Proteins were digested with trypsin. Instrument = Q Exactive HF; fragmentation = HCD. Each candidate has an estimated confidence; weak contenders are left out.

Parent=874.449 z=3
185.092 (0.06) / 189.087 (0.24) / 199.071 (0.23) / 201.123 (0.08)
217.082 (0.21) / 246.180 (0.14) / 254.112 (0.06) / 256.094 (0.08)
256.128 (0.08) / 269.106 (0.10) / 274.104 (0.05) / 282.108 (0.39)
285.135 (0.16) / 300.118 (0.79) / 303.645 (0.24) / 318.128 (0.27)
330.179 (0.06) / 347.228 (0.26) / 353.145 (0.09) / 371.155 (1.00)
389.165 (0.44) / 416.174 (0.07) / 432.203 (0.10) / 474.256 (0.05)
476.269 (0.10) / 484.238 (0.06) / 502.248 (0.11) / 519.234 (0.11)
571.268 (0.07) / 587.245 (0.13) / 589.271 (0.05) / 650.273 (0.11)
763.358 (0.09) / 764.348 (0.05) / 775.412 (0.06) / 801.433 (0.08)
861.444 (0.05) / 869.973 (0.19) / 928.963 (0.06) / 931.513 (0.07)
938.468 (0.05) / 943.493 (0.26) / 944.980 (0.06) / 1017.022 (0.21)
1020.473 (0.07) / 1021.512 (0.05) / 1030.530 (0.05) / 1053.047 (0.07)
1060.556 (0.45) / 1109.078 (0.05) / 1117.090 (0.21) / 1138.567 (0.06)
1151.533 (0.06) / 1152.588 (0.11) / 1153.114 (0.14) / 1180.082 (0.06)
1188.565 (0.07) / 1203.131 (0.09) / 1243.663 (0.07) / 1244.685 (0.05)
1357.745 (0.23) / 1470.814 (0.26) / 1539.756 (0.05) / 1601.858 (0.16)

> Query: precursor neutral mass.
The calculation (m/z − 1.00728) × 3 returns 2620.325 Da.

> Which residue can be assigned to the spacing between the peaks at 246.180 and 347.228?
They sit 101.048 apart, and that matches threonine (T) (residue mass 101.048).

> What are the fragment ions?
246.18 → y2 +VK
347.23 → y3 +T
476.27 → y4 +E
775.41 → y7 +GEI
931.51 → y8 +R
1357.75 → y13
1470.81 → y14 +L
1601.86 → y15 +M
801.43 → y15^2
869.97 → y16^2 +H
943.49 → y17^2 +F
1017.02 → y18^2 +F
1060.56 → y19^2 +S
1117.09 → y20^2 +L
1152.59 → y21^2 +A
1203.13 → y22^2 +T
217.08 → b2 +DT
318.13 → b3 +T
389.17 → b4 +A
502.25 → b5 +L
589.27 → b6 +S
1020.47 → b9 +FFH
1151.53 → b10 +M
1188.57 → b22^2
861.44 → y16-NH3^2
199.07 → b2-H2O
300.12 → b3-H2O
371.16 → b4-H2O
484.24 → b5-H2O
571.27 → b6-H2O
1180.08 → b22-NH3^2
189.09 → a2
474.26 → a5
201.12 → int. LS
269.11 → int. HM
285.14 → int. FH
416.17 → int. FHM
432.20 → int. FFH
519.23 → int. SFFH

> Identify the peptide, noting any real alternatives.
DTTALSFFHMLNGAALRGEIETVK (confident)